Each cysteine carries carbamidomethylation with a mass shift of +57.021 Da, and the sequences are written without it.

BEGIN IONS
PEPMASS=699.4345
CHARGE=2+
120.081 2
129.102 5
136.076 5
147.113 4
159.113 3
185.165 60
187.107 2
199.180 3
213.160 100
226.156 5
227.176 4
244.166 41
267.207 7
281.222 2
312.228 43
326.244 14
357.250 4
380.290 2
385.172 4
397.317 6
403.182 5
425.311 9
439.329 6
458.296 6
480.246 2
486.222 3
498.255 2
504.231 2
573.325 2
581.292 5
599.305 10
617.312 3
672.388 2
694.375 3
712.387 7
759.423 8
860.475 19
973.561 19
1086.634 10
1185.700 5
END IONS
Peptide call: VLVILTSVDTIPK, near certain, 99%
Mods: none; Share of listed intensity explained: 87%; Cleavages seen: 11 of 12; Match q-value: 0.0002; Measured neutral mass: 1396.854 Da
Peak labels: 129.102 is y1-H2O; 147.113 is y1; 159.113 is SV-CO internal; 185.165 is a2; 187.107 is SV internal; 199.180 is IL-CO internal; 213.160 is b2; 226.156 is y2-H2O; 227.176 is IL internal; 244.166 is y2; 312.228 is b3; 326.244 is LVI internal; 357.250 is y3; 397.317 is a4; 403.182 is TSVD internal; 425.311 is b4; 439.329 is LVIL internal; 458.296 is y4; 573.325 is y5; 672.388 is y6; 759.423 is y7; 860.475 is y8; 973.561 is y9; 1086.634 is y10; 1185.700 is y11

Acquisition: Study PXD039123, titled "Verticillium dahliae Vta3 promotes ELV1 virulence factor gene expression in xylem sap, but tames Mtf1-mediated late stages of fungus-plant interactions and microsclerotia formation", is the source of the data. Sample species: Verticillium dahliae JR2. Proteins were cut into peptides with trypsin. What were the spectra measured on? Q Exactive HF. Charge deconvolution was applied to those fragments whose charge was readable.